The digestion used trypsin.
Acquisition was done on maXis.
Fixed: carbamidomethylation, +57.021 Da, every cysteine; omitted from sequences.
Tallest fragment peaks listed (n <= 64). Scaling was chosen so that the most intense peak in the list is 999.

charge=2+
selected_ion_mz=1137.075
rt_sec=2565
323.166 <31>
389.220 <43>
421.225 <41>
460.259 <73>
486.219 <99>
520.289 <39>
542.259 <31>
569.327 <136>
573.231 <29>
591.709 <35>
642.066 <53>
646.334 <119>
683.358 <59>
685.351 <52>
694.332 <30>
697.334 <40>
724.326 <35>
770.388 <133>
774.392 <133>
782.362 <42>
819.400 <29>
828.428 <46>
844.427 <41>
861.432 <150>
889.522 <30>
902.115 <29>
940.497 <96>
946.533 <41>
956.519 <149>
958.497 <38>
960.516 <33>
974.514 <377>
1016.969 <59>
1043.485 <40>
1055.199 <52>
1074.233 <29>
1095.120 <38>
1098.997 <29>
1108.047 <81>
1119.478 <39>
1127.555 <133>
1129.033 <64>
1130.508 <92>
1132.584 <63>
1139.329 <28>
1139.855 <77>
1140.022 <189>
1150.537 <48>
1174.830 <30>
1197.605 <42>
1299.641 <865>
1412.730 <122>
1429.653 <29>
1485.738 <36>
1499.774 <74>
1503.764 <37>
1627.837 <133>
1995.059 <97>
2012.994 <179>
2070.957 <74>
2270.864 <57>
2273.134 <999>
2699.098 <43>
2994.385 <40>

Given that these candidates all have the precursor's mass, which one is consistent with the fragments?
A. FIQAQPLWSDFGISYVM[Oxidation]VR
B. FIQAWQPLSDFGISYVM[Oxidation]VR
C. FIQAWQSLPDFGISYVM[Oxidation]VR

Best fit: C

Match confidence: confident
Peak annotations: 389.220 -> b3+; 421.225 -> y3+; 460.259 -> b4+; 520.289 -> y4+; 646.334 -> b5+; 683.358 -> y5+; 770.388 -> y6+; 774.392 -> b6+; 861.432 -> b7+; 940.497 -> y8+; 974.514 -> b8+; 1299.641 -> y11+; 1412.730 -> y12+; 1485.738 -> b13-H2O+; 1499.774 -> y13+; 1503.764 -> b13+; 1627.837 -> y14+; 2012.994 -> y17+